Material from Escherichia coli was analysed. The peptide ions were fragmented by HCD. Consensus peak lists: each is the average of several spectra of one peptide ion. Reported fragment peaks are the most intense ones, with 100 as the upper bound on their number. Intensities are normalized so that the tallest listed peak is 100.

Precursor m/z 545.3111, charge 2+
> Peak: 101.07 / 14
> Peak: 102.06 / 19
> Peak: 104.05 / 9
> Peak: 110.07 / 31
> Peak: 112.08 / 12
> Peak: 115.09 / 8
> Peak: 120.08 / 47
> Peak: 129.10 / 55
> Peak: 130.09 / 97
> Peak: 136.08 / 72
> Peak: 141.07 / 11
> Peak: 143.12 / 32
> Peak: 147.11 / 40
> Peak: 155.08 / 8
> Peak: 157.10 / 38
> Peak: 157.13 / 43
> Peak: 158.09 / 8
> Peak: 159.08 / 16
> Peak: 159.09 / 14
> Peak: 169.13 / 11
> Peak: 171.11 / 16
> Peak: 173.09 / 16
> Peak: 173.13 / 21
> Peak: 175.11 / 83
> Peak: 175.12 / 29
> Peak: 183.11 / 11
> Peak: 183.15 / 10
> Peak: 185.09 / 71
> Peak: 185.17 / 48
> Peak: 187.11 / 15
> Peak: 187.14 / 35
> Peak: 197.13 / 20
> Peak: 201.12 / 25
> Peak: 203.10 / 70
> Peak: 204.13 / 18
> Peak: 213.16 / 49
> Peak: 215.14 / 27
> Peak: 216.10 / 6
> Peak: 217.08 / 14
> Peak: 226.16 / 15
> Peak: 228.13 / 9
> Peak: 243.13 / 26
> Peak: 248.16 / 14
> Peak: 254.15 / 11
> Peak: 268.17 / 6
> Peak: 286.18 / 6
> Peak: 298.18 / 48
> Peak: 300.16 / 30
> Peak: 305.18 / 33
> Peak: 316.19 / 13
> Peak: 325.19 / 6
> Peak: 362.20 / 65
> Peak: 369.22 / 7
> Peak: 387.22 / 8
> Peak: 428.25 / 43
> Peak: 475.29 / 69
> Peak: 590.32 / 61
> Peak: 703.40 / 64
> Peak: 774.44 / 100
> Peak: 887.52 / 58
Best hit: TTLAIDIGGTK
Match confidence: 99%
Modifications: none
Bonds covered: 9 of 10
Protein: N-acetylmannosamine kinase (nanK, P45425)
Position in protein: 2-12
Organism: Escherichia coli
Matched peaks: 147.11 is y1, 248.16 is y2, 305.18 is y3, 362.20 is y4, 475.29 is y5, 590.32 is y6, 703.40 is y7, 774.44 is y8, 887.52 is y9, 203.10 is b2, 316.19 is b3, 387.22 is b4, 129.10 is y1-H2O, 130.09 is y1-NH3, 185.09 is b2-H2O, 298.18 is b3-H2O, 369.22 is b4-H2O, 175.11 is a2, 141.07 is internal-GT-H2O, 143.12 is internal-IG-CO, 159.08 is internal-GT, 171.11 is internal-IG, 187.14 is internal-TL-CO, 197.13 is internal-TL-H2O, 215.14 is internal-TL, 216.10 is internal-GGT, 228.13 is internal-IGG, 268.17 is internal-TLA-H2O, 286.18 is internal-TLA, 300.16 is internal-AID